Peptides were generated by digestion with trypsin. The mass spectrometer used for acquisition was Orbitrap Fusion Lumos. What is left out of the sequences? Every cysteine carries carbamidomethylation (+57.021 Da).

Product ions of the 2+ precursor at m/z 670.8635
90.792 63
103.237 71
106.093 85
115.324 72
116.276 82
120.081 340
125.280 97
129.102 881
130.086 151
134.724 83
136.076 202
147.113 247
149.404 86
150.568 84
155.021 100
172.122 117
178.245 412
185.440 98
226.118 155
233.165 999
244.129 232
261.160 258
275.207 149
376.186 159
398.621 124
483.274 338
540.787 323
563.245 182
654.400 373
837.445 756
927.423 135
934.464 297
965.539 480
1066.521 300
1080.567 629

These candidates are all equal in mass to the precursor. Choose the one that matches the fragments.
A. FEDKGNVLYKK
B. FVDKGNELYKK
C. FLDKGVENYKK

C, which is FLDKGVENYKK. b and y ions with a match: 3 for A, 3 for B and 10 for C.

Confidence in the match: near certain
Labelled peaks: imm F 120.08; y1-H2O 129.10; y1-NH3 130.09; imm Y 136.08; y1 147.11; a2 233.17; int. DK 244.13; b2 261.16; y2 275.21; b3 376.19; y8++ 483.27; y9++ 540.79; y7 837.45; y8 965.54; b9 1066.52; y9 1080.57